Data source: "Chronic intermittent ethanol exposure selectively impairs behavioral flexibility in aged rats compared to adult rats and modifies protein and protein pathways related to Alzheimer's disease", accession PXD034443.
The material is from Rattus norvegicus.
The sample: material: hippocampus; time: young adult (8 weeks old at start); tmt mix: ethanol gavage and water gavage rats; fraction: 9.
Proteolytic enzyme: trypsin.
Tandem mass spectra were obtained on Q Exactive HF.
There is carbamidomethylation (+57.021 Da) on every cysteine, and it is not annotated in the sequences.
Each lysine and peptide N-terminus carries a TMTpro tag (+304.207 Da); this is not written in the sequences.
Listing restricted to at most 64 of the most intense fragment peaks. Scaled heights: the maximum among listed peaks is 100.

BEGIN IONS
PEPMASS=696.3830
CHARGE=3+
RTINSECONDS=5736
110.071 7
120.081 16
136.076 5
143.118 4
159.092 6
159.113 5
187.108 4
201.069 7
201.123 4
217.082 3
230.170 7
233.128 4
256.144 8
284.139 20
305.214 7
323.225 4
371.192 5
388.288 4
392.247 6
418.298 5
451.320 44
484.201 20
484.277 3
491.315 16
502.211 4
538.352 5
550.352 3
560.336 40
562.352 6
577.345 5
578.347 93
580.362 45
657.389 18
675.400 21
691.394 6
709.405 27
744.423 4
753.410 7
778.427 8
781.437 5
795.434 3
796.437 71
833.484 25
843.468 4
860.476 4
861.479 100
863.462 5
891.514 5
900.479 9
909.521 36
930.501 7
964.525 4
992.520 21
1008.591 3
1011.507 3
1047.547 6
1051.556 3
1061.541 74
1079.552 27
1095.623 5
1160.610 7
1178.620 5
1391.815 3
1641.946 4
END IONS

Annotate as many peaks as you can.
451.320 is y1 +K, 580.362 is y2 +E, 709.405 is y3 +E, 796.437 is y4 +S, 909.521 is y5 +L, 1008.591 is y6 +V, 1095.623 is y7 +S, 392.247 is b1 +S, 491.315 is b2 +V, 578.347 is b3 +S, 675.400 is b4 +P, 861.479 is b5 +W, 992.520 is b6 +M, 1079.552 is b7 +S, 1178.620 is b8 +V, 562.352 is y2-18, 691.394 is y3-18, 778.427 is y4-18, 891.514 is y5-18, 560.336 is b3-18, 657.389 is b4-18, 843.468 is b5-18, 1061.541 is b7-18, 1160.610 is b8-18, 550.352 is a3, 833.484 is a5, 964.525 is a6, 1051.556 is a7, 159.113 is int. VS-28, 187.108 is int. VS, 201.123 is int. LS, 217.082 is int. SE, 256.144 is int. PW-28, 284.139 is int. PW, 502.211 is int. SPWM, 159.092 is Imm-W, 305.214 is cleaved tag

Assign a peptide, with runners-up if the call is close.
SVSPWMSVLSEEK
Estimated confidence: high, 99%
Lower-ranked matches: none

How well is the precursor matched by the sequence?
The theoretical value, m/z 696.3828, yields a relative error of +0.3 ppm.

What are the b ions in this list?
b1, b2, b3, b4, b5, b6, b7 and b8.